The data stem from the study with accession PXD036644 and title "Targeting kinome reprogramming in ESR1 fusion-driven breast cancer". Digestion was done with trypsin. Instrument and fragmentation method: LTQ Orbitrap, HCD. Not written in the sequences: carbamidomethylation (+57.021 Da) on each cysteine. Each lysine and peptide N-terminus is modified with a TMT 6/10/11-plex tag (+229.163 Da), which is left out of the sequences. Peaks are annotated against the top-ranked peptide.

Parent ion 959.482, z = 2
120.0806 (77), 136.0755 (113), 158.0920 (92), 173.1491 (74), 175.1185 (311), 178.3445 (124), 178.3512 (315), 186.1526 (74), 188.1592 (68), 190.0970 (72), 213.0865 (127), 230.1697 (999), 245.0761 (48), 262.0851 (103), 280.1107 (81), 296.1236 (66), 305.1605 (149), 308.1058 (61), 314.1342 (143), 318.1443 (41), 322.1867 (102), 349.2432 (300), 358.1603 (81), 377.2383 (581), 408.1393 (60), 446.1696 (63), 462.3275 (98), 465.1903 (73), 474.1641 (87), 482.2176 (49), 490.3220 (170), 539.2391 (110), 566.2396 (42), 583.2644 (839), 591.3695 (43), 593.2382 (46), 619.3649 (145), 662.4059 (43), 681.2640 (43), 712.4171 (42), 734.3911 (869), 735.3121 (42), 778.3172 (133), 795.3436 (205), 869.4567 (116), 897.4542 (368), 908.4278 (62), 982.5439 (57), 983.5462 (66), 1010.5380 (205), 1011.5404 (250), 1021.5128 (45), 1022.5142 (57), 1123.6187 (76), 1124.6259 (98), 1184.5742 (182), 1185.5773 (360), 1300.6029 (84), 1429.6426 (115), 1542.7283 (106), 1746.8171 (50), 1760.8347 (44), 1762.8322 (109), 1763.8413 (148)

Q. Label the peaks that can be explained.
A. {"175.1185": "y1", "322.1867": "y2", "482.2176": "y3", "583.2644": "y4", "795.3436": "y6", "908.4278": "y7", "1021.5128": "y8", "1184.5742": "y9", "377.2383": "b1", "490.3220": "b2", "619.3649": "b3", "734.3911": "b4", "897.4542": "b5", "1010.5380": "b6", "1123.6187": "b7", "158.0920": "y1-NH3", "305.1605": "y2-NH3", "465.1903": "y3-NH3", "566.2396": "y4-NH3", "681.2640": "y5-NH3", "778.3172": "y6-NH3", "349.2432": "a1", "462.3275": "a2", "591.3695": "a3", "869.4567": "a5", "982.5439": "a6", "213.0865": "int PD", "245.0761": "int ED", "262.0851": "int TC", "280.1107": "int CF-CO", "296.1236": "int PDT-H2O", "308.1058": "int CF", "314.1342": "int PDT", "358.1603": "int IED", "408.1393": "int EDY", "474.1641": "int PDTC", "120.0806": "immonium F", "136.0755": "immonium Y", "230.1697": "cleaved tag", "983.5462": "a6+i", "1011.5404": "b6+i", "1022.5142": "y8+i", "1124.6259": "b7+i"}

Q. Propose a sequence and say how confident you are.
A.
1. FIEDYLLPDTCFR: near certain

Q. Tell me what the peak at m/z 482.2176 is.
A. The signal at m/z 482.2176 is annotated y3: the last 3 residues (CFR), charge 1+.

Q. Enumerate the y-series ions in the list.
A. y1, y2, y3, y4, y6, y7, y8 and y9.

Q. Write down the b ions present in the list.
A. b1, b2, b3, b4, b5, b6 and b7.

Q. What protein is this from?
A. 2'-5'-oligoadenylate synthase 1 (OAS1, P00973, Homo sapiens), residues 15 to 27.